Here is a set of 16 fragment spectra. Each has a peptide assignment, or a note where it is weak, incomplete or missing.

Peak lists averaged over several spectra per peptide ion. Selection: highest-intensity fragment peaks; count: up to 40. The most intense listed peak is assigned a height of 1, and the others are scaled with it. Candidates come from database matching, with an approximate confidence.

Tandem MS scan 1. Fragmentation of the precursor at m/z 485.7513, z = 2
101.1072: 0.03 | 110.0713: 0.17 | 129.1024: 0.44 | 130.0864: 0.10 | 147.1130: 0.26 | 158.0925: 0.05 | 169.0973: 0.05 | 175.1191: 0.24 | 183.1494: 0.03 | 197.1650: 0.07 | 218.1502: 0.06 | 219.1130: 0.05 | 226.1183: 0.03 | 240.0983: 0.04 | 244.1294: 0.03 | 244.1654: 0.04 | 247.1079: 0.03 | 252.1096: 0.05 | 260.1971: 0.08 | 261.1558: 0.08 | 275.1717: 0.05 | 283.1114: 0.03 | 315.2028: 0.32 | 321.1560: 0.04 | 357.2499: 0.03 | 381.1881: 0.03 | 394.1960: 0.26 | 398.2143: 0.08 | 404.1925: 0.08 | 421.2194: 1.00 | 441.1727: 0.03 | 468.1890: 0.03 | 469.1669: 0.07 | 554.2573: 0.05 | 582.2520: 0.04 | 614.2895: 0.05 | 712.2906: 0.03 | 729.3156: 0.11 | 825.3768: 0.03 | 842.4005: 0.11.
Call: KLDSEHNK
Certainty: 0.99
Theoretical neutral mass: 969.4880 Da; Protein's organism: Escherichia coli; Residues whose order the peaks leave open: S4-E5
Assigned peaks: 101.1072 [a(1)], 110.0713 [immonium H], 129.1024 [y(1)-H2O], 130.0864 [y(1)-NH3], 147.1130 [y(1)], 244.1294 [y(2)-NH3], 261.1558 [y(2)], 381.1881 [y(3)-NH3], 398.2143 [y(3)], 468.1890 [SEHN internal], 469.1669 [DSEH internal], 614.2895 [y(5)], 712.2906 [y(6)-NH3], 729.3156 [y(6)], 825.3768 [y(7)-NH3], 842.4005 [y(7)]

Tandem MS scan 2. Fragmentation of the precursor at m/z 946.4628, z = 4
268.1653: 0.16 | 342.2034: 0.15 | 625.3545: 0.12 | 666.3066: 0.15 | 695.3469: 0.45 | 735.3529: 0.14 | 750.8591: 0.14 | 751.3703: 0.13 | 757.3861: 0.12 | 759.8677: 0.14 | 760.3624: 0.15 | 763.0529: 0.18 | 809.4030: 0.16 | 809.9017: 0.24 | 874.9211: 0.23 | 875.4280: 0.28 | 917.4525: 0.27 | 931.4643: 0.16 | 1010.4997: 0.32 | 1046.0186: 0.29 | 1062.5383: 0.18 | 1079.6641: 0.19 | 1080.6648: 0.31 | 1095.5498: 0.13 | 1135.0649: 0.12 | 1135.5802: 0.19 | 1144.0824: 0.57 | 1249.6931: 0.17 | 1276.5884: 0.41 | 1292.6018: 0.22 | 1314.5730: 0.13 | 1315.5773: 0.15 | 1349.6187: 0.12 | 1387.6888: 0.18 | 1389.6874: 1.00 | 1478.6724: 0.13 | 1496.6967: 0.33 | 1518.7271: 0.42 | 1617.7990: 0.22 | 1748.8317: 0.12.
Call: LIDYGFHAPTM(ox)SFPVAGTLMVEPTESESKVELDR
Certainty: 0.90
Theoretical neutral mass: 3781.8219 Da; Protein's organism: Escherichia coli; Residues whose order the peaks leave open: L1-D3, Y4-A8, P9-S12, G17-T18, P23-E25, S26-R34
Assigned peaks: 268.1653 [PVA internal], 342.2034 [b(3)], 666.3066 [b(12)-H2O(2+)], 695.3469 [y(12)(2+)], 750.8591 [y(13)-H2O(2+)], 751.3703 [y(13)-H2O(2+) M+1], 759.8677 [y(13)(2+)], 760.3624 [y(13)(2+) M+1], 763.0529 [y(21)(3+)], 809.4030 [y(14)(2+)], 809.9017 [y(14)(2+) M+1], 874.9211 [y(15)(2+)], 875.4280 [y(15)(2+) M+1], 917.4525 [b(8)], 931.4643 [y(16)(2+)], 1010.4997 [y(18)(2+)], 1046.0186 [y(19)(2+)], 1062.5383 [y(9)], 1095.5498 [y(20)(2+)], 1135.0649 [y(21)-H2O(2+)], 1135.5802 [y(21)-H2O(2+) M+1], 1144.0824 [y(21)(2+)], 1349.6187 [b(12)], 1389.6874 [y(12)], 1478.6724 [b(13)-H2O], 1496.6967 [b(13)], 1518.7271 [y(13)], 1617.7990 [y(14)], 1748.8317 [y(15)]

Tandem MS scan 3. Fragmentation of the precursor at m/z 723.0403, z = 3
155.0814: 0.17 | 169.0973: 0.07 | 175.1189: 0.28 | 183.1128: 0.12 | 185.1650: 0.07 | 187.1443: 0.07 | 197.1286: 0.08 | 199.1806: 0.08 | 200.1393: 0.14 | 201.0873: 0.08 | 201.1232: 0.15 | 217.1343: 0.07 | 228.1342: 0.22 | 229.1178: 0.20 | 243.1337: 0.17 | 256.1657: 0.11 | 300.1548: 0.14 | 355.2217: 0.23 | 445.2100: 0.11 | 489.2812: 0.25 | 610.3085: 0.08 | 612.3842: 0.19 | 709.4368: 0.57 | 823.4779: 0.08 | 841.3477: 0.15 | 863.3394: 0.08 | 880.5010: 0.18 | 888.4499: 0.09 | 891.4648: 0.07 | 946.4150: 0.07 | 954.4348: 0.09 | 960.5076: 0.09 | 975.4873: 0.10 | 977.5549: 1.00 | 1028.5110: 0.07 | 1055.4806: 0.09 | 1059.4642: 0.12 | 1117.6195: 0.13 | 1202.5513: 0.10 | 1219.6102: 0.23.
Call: LDAEGETM(ox)LTIPGNPPNLLR
Certainty: 0.90
Theoretical neutral mass: 2166.0991 Da; Protein's organism: Escherichia coli; Residues whose order the peaks leave open: L1-D2, E4-M8, L9-I11, P16-L19
Assigned peaks: 155.0814 [PG internal], 175.1189 [y(1)], 200.1393 [NL-CO internal], 201.0873 [AE internal], 201.1232 [a(2)], 228.1342 [NL internal], 229.1178 [b(2)], 300.1548 [b(3)], 355.2217 [y(6)(2+)], 489.2812 [y(9)(2+)], 612.3842 [y(5)], 709.4368 [y(6)], 823.4779 [y(7)], 863.3394 [b(8)], 880.5010 [y(8)], 977.5549 [y(9)], 1059.4642 [b(10)-H2O]

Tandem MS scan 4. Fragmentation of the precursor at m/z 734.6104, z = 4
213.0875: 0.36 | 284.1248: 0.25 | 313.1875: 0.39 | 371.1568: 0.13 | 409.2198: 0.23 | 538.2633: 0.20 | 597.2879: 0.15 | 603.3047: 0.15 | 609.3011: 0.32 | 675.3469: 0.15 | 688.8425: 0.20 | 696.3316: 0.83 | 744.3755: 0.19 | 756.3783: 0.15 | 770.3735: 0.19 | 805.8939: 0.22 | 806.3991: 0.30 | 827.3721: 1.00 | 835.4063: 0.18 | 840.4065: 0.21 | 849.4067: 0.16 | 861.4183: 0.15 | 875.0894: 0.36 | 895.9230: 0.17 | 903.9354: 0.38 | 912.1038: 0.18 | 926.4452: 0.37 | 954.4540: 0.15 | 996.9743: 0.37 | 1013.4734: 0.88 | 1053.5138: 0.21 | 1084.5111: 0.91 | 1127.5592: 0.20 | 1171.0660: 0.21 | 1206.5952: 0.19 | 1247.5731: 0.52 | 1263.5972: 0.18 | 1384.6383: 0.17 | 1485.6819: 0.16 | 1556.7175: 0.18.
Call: LAQPDASFLWHLATHYASVMSAEYAR
Certainty: 0.99
Theoretical neutral mass: 2934.4123 Da; Protein's organism: Escherichia coli; Residues whose order the peaks leave open: L1-Q3, D5-F8, Y24-R26
Assigned peaks: 213.0875 [PD internal], 284.1248 [PDA internal], 313.1875 [b(3)], 371.1568 [PDAS internal], 409.2198 [y(3)], 538.2633 [y(4)], 609.3011 [y(5)], 696.3316 [y(6)], 827.3721 [y(7)], 835.4063 [y(15)(2+)], 875.0894 [y(23)(3+)], 903.9354 [y(16)(2+)], 926.4452 [y(8)], 996.9743 [y(17)(2+)], 1013.4734 [y(9)], 1053.5138 [y(18)(2+)], 1084.5111 [y(10)], 1247.5731 [y(11)], 1263.5972 [y(22)(2+)], 1384.6383 [y(12)], 1485.6819 [y(13)], 1556.7175 [y(14)]

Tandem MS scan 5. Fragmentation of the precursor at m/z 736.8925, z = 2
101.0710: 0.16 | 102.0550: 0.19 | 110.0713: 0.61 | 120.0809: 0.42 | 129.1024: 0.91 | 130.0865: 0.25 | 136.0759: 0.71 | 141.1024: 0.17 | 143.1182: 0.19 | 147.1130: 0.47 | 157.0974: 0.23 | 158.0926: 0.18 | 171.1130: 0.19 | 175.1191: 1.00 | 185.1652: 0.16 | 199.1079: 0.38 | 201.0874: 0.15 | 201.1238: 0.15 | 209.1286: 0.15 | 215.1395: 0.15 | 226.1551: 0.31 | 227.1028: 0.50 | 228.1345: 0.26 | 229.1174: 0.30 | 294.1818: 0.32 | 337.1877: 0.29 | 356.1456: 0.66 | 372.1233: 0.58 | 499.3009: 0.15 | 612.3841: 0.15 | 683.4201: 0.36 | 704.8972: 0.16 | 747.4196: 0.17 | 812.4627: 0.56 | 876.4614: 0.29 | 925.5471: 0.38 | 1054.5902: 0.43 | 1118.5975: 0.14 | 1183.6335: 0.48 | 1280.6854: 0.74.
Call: KPEEIEALM(ox)VAAR
Certainty: 0.90
Theoretical neutral mass: 1471.7705 Da; Protein's organism: Escherichia coli; Residues whose order the peaks leave open: K1-P2, E4-I5, A7-A12
Assigned peaks: 102.0550 [immonium E], 158.0926 [y(1)-NH3], 175.1191 [y(1)], 209.1286 [b(2)-NH3], 226.1551 [b(2)], 337.1877 [b(3)-H2O], 356.1456 [PEE internal], 499.3009 [y(5)-CH4SO], 612.3841 [y(6)-CH4SO], 683.4201 [y(7)-CH4SO], 704.8972 [prec-CH4SO(2+)], 747.4196 [y(7)], 812.4627 [y(8)-CH4SO], 876.4614 [y(8)], 925.5471 [y(9)-CH4SO], 1054.5902 [y(10)-CH4SO], 1118.5975 [y(10)], 1183.6335 [y(11)-CH4SO], 1280.6854 [y(12)-CH4SO]

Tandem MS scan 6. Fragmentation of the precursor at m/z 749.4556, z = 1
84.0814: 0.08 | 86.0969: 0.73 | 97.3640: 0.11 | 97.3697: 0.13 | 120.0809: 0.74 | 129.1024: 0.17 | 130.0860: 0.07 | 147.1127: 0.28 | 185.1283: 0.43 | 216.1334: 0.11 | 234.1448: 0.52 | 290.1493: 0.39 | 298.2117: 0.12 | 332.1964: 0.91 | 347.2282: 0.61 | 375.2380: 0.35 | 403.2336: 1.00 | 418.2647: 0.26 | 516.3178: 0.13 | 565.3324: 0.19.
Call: LAFALSK
Certainty: 0.99
Theoretical neutral mass: 748.4483 Da; Protein's organism: Escherichia coli; Residues whose order the peaks leave open: L1-A2
Assigned peaks: 84.0814 [immonium K-NH3], 86.0969 [immonium L/I], 120.0809 [immonium F], 129.1024 [y(1)-H2O], 147.1127 [y(1)], 185.1283 [b(2)], 216.1334 [y(2)-H2O], 234.1448 [y(2)], 290.1493 [AFA internal], 332.1964 [b(3)], 347.2282 [y(3)], 375.2380 [a(4)], 403.2336 [b(4)], 418.2647 [y(4)], 516.3178 [b(5)], 565.3324 [y(5)]

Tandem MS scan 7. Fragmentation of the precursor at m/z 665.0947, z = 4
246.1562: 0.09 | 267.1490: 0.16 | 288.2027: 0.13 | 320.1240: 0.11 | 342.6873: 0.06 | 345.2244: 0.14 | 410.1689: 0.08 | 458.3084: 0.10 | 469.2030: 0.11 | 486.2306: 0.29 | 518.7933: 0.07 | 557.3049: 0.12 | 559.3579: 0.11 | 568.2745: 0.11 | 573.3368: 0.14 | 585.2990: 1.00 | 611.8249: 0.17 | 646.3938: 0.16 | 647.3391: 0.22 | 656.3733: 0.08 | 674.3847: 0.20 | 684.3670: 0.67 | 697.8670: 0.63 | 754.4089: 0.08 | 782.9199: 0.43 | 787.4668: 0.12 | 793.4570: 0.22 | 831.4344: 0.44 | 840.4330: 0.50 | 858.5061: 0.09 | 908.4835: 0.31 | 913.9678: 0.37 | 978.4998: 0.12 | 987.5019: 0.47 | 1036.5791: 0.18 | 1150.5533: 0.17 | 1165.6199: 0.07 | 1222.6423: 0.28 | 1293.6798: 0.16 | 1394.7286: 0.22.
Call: KGN(deam)ANVVFFDGITAGEKDFSTLVAR
Certainty: 0.70
Also possible: KGNAN(deam)VVFFDGITAGEKDFSTLVAR (prob. 0.30)
Protein's organism: Escherichia coli
Assigned peaks for the first candidate: 246.1562 [y(2)], 320.1240 [FDG internal], 342.6873 [b(7)(2+)], 345.2244 [y(3)], 410.1689 [FFD internal], 458.3084 [y(4)], 469.2030 [b(5)-NH3], 486.2306 [b(5)], 518.7933 [y(9)(2+)], 557.3049 [a(6)], 559.3579 [y(5)], 568.2745 [b(6)-NH3], 585.2990 [b(6)], 611.8249 [y(11)(2+)], 646.3938 [y(6)], 647.3391 [y(12)(2+)], 656.3733 [a(7)], 684.3670 [b(7)], 697.8670 [y(13)(2+)], 754.4089 [y(14)(2+)], 782.9199 [y(15)(2+)], 793.4570 [y(7)], 831.4344 [b(8)], 840.4330 [y(16)(2+)], 908.4835 [y(8)], 913.9678 [y(17)(2+)], 978.4998 [b(9)], 987.5019 [y(18)(2+)], 1036.5791 [y(9)], 1150.5533 [b(11)], 1165.6199 [y(10)], 1222.6423 [y(11)], 1293.6798 [y(12)], 1394.7286 [y(13)]

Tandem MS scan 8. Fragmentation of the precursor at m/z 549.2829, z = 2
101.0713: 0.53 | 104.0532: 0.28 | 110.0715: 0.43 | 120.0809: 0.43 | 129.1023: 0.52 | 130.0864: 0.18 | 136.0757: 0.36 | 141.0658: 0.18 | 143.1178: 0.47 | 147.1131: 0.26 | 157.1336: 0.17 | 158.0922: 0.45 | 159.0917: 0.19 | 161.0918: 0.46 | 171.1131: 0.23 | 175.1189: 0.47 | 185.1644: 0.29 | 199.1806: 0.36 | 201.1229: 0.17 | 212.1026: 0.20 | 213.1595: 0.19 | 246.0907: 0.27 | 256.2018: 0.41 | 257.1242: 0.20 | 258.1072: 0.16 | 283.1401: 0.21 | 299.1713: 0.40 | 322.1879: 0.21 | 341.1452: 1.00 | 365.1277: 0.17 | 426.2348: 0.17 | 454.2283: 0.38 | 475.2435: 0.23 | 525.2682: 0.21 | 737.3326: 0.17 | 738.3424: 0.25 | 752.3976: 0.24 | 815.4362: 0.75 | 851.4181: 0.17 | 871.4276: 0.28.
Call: LGQPQDIANAA
Certainty: 0.90
Theoretical neutral mass: 1096.5513 Da; Protein's organism: Escherichia coli; Residues whose order the peaks leave open: L1-G2, P4-I7, A8-N9
Assigned peaks: 101.0713 [immonium Q], 143.1178 [a(2)], 161.0918 [y(2)], 171.1131 [b(2)], 257.1242 [y(3)-H2O], 258.1072 [y(3)-NH3], 299.1713 [b(3)], 752.3976 [b(7)]

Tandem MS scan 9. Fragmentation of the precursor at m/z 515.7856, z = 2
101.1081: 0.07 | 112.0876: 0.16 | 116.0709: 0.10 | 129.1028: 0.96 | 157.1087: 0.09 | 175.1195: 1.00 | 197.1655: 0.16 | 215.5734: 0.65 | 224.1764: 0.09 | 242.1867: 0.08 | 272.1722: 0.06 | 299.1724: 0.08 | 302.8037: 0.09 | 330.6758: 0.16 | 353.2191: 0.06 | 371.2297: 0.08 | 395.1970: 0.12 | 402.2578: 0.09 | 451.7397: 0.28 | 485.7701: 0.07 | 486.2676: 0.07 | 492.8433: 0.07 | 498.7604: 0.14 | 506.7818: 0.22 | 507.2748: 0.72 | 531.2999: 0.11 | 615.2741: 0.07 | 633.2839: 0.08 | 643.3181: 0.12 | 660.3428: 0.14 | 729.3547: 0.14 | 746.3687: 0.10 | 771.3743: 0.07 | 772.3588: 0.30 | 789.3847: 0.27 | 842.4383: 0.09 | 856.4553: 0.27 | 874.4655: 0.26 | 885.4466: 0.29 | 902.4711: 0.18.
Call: KLEEEARR
Certainty: 0.99
Theoretical neutral mass: 1029.5567 Da; Protein's organism: Escherichia coli; Residues whose order the peaks leave open: A6-R7
Assigned peaks: 101.1081 [a(1)], 112.0876 [immonium R-NH3], 157.1087 [y(1)-H2O], 175.1195 [y(1)], 224.1764 [b(2)-H2O], 242.1867 [b(2)], 330.6758 [y(5)(2+)], 353.2191 [b(3)-H2O], 371.2297 [b(3)], 395.1970 [y(6)(2+)], 402.2578 [y(3)], 451.7397 [y(7)(2+)], 506.7818 [prec-H2O(2+)], 507.2748 [prec-NH3(2+)], 531.2999 [y(4)], 643.3181 [y(5)-NH3], 660.3428 [y(5)], 771.3743 [y(6)-H2O], 772.3588 [y(6)-NH3], 789.3847 [y(6)], 856.4553 [b(7)], 885.4466 [y(7)-NH3], 902.4711 [y(7)]

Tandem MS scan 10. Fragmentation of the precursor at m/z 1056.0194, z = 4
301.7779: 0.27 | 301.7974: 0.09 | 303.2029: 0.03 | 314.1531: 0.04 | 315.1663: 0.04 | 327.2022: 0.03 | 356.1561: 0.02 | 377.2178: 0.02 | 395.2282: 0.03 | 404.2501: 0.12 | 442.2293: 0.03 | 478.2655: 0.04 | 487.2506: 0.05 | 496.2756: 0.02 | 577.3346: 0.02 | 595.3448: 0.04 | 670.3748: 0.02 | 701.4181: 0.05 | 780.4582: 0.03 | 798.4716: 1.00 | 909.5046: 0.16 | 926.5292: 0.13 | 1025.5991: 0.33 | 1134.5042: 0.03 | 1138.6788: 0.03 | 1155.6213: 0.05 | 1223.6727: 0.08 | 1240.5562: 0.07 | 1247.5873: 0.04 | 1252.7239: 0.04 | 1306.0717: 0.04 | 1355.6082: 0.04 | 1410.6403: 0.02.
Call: KPTDAESYGNAIYIANHQNNYDMVTASNIVQPPTVTVGK
Certainty: 0.90
Theoretical neutral mass: 4220.0484 Da; Protein's organism: Escherichia coli; Residues whose order the peaks leave open: K1-T3, A5-A11, I14-D22, T25-A26, P33-V35, V37-K39
Assigned peaks: 303.2029 [y(3)], 315.1663 [SNI internal], 327.2022 [b(3)], 395.2282 [PPTV internal], 404.2501 [y(4)], 442.2293 [b(4)], 496.2756 [PPTVT internal], 595.3448 [PPTVTV internal], 670.3748 [y(13)(2+)], 701.4181 [y(7)], 780.4582 [y(8)-H2O], 798.4716 [y(8)], 909.5046 [y(9)-NH3], 926.5292 [y(9)], 1025.5991 [y(10)], 1134.5042 [b(11)], 1138.6788 [y(11)], 1240.5562 [b(22)(2+)], 1247.5873 [b(12)], 1252.7239 [y(12)], 1306.0717 [b(23)(2+)], 1355.6082 [b(24)(2+)], 1410.6403 [b(13)]

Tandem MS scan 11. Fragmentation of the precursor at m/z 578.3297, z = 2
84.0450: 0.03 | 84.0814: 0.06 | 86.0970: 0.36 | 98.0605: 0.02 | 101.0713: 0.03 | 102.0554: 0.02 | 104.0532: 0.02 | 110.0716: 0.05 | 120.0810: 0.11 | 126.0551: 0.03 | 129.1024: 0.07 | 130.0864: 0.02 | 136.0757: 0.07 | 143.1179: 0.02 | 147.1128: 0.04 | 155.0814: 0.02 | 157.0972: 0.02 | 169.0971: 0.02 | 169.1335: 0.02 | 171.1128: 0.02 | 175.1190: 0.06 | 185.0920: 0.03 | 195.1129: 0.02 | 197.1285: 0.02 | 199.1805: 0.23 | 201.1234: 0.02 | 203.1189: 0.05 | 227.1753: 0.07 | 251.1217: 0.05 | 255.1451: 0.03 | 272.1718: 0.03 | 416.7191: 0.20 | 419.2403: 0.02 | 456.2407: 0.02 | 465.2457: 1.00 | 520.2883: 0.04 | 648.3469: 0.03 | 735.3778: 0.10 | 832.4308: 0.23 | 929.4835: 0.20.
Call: LIPPSQTFPR
Certainty: 0.99
Theoretical neutral mass: 1154.6448 Da; Protein's organism: Escherichia coli; Residues whose order the peaks leave open: none
Assigned peaks: 84.0450 [immonium Q-NH3], 86.0970 [immonium L/I], 101.0713 [immonium Q], 120.0810 [immonium F], 157.0972 [PS-CO internal], 175.1190 [y(1)], 185.0920 [PS internal], 195.1129 [PP internal], 199.1805 [a(2)], 227.1753 [b(2)], 255.1451 [y(2)-NH3], 272.1718 [y(2)], 416.7191 [y(7)(2+)], 419.2403 [y(3)], 456.2407 [y(8)-H2O(2+)], 465.2457 [y(8)(2+)], 520.2883 [y(4)], 648.3469 [y(5)], 735.3778 [y(6)], 832.4308 [y(7)], 929.4835 [y(8)]

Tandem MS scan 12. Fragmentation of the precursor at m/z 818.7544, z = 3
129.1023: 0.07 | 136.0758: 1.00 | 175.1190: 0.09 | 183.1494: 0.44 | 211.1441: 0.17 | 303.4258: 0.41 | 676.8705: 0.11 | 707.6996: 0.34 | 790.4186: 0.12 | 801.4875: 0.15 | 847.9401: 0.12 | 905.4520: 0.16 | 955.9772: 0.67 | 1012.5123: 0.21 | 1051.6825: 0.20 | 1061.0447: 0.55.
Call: LGYPITDDLDIYTRLGGMVWR
Certainty: 0.90
Theoretical neutral mass: 2453.2413 Da; Protein's organism: Escherichia coli; Residues whose order the peaks leave open: L1-Y3, L9-W20
Assigned peaks: 136.0758 [immonium Y], 175.1190 [y(1)], 183.1494 [PI-CO internal], 211.1441 [PI internal], 707.6996 [y(18)(3+)], 790.4186 [y(13)(2+)], 847.9401 [y(14)(2+)], 905.4520 [y(15)(2+)], 955.9772 [y(16)(2+)], 1012.5123 [y(17)(2+)], 1061.0447 [y(18)(2+)]

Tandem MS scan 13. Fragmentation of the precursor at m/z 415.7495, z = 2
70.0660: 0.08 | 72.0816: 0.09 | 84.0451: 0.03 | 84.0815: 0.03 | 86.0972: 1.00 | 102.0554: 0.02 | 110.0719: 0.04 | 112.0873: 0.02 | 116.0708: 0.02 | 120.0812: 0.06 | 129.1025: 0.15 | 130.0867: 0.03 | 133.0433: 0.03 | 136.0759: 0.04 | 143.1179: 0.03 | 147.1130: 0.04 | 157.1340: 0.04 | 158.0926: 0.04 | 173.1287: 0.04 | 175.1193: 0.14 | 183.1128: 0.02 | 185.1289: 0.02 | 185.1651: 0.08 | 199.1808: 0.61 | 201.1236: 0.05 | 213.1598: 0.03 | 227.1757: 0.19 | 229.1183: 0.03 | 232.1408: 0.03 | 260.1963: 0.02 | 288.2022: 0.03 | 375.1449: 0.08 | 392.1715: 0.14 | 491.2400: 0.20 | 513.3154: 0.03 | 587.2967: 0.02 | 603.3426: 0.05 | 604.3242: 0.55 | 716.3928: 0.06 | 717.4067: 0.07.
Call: LILVC(cam)GR
Certainty: 0.99
Theoretical neutral mass: 829.4844 Da; Protein's organism: Escherichia coli; Residues whose order the peaks leave open: none
Assigned peaks: 72.0816 [immonium V], 86.0972 [immonium L/I], 112.0873 [immonium R-NH3], 133.0433 [immonium C(cam)], 158.0926 [y(1)-NH3], 175.1193 [y(1)], 185.1651 [LV-CO internal], 199.1808 [a(2)], 213.1598 [LV internal], 227.1757 [b(2)], 232.1408 [y(2)], 375.1449 [y(3)-NH3], 392.1715 [y(3)], 491.2400 [y(4)], 587.2967 [y(5)-NH3], 604.3242 [y(5)], 717.4067 [y(6)]

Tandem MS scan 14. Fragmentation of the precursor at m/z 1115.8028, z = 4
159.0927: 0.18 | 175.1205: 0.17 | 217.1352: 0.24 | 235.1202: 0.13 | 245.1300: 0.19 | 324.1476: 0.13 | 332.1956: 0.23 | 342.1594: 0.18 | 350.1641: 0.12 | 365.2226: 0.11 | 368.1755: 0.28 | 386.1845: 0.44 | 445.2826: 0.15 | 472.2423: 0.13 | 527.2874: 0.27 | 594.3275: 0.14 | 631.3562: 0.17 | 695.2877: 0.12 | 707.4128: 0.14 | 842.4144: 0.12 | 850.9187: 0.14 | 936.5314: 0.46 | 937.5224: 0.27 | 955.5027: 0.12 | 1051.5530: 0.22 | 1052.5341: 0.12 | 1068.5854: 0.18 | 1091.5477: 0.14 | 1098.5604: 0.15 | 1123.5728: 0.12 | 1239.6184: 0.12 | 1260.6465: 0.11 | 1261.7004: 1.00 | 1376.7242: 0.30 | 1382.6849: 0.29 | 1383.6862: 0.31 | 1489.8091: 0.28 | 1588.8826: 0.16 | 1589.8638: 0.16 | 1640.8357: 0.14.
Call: KSYPQHTIITEESGELEGTDQDVQWVIDPLDGTTNFIKR
Certainty: 0.90
Theoretical neutral mass: 4459.1820 Da; Protein's organism: Escherichia coli; Residues whose order the peaks leave open: K1-T7, T10-E15, L16-W25, P29-L30, G32-K38
Assigned peaks: 159.0927 [immonium W], 175.1205 [y(1)], 631.3562 [y(11)(2+)], 842.4144 [b(7)], 850.9187 [b(15)(2+)], 936.5314 [y(8)], 937.5224 [y(8) M+1], 955.5027 [b(8)], 1051.5530 [y(9)], 1068.5854 [b(9)], 1261.7004 [y(11)], 1376.7242 [y(12)], 1489.8091 [y(13)], 1588.8826 [y(14)], 1589.8638 [y(14) M+1]

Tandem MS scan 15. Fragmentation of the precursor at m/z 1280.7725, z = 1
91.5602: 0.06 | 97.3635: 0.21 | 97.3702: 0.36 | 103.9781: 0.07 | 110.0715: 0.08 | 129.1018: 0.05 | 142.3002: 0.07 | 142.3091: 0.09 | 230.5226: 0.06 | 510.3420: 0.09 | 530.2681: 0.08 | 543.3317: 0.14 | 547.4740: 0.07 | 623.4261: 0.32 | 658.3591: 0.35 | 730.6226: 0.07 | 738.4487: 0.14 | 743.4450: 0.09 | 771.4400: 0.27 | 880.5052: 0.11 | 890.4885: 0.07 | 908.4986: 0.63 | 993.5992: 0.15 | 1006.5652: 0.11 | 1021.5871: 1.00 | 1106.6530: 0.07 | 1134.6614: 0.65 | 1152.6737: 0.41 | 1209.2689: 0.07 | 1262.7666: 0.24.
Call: KGPFIDLHLLK
Certainty: 0.99
Theoretical neutral mass: 1279.7652 Da; Protein's organism: Escherichia coli; Residues whose order the peaks leave open: G2-I5
Assigned peaks: 110.0715 [immonium H], 129.1018 [y(1)-H2O], 510.3420 [y(4)], 543.3317 [b(5)], 623.4261 [y(5)], 658.3591 [b(6)], 738.4487 [y(6)], 743.4450 [a(7)], 771.4400 [b(7)], 880.5052 [a(8)], 890.4885 [b(8)-H2O], 908.4986 [b(8)], 993.5992 [a(9)], 1021.5871 [b(9)], 1134.6614 [b(10)], 1152.6737 [y(10)], 1262.7666 [prec-H2O]

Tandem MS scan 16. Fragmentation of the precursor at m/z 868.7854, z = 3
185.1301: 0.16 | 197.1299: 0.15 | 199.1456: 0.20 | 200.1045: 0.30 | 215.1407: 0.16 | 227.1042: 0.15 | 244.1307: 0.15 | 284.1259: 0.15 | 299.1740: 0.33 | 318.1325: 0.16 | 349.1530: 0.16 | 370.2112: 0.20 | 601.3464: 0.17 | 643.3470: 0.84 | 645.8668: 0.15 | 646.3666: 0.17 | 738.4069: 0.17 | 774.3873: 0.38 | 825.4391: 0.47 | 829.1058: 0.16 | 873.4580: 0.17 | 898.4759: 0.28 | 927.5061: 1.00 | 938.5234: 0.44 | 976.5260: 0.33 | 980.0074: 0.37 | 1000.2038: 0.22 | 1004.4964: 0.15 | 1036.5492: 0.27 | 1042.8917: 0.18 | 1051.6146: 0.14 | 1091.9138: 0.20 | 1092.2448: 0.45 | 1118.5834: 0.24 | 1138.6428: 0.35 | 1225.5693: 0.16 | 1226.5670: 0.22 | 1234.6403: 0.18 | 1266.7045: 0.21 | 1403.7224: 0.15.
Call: LANAYLYSVDDLQSIISHNLAQR
Certainty: 0.99
Theoretical neutral mass: 2603.3344 Da; Protein's organism: Escherichia coli; Residues whose order the peaks leave open: L1-A2, S8-L12, N19-R23
Assigned peaks: 185.1301 [b(2)], 299.1740 [b(3)], 349.1530 [NAY internal], 370.2112 [b(4)], 601.3464 [y(5)], 646.3666 [b(6)], 738.4069 [y(6)], 825.4391 [y(7)], 898.4759 [y(16)(2+)], 938.5234 [y(8)], 980.0074 [y(17)(2+)], 1036.5492 [y(18)(2+)], 1051.6146 [y(9)], 1138.6428 [y(10)], 1266.7045 [y(11)]

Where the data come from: The sample originates from Escherichia coli. Note that fragmentation was by HCD.